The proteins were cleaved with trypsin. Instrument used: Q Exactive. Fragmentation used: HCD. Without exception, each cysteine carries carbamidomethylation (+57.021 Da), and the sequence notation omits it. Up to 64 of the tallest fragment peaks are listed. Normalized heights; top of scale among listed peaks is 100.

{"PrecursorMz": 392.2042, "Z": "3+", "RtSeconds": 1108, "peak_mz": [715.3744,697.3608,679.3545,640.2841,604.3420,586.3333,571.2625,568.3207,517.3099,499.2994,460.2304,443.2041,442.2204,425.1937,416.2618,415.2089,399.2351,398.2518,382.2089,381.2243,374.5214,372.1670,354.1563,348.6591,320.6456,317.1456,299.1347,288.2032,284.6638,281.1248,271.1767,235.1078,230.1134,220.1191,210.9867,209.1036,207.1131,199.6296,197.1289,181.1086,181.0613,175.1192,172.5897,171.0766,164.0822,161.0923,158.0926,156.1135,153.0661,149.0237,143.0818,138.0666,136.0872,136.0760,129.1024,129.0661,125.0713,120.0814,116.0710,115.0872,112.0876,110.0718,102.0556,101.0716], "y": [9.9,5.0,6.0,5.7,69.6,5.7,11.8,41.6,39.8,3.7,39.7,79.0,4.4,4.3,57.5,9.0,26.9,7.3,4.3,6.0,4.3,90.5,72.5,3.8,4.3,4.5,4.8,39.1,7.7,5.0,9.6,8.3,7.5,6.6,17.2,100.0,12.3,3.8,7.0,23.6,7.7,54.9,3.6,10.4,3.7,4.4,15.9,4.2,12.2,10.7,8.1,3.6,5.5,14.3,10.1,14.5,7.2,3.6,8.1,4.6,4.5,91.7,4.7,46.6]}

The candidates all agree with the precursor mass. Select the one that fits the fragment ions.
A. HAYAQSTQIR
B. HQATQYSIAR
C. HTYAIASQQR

A fits best. b and y ion matches: 9 for A, 1 for B and 1 for C.

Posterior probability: 99%
Fragment assignments: 209.1036 (b2), 110.0718 (imm. H), 372.1670 (b3), 443.2041 (b4), 354.1563 (b3-H2O), 604.3420 (y5), 416.2618 (y3), 175.1192 (y1), 101.0716 (imm. Q), 517.3099 (y4), 288.2032 (y2), 399.2351 (y3-NH3), 181.1086 (a2), 158.0926 (y1-NH3), 136.0760 (imm. Y), 207.1131 (AY-CO internal), 571.2625 (b5), 715.3744 (y6-NH3), 271.1767 (y2-NH3), 415.2089 (a4), 235.1078 (AY internal), 230.1134 (TQ internal), 398.2518 (y3-H2O), 640.2841 (b6-H2O), 586.3333 (y5-H2O), 299.1347 (QST-H2O internal), 317.1456 (QST internal), 112.0876 (imm. R-NH3), 425.1937 (b4-H2O), 320.6456 (b6-H2O++), 499.2994 (y4-H2O)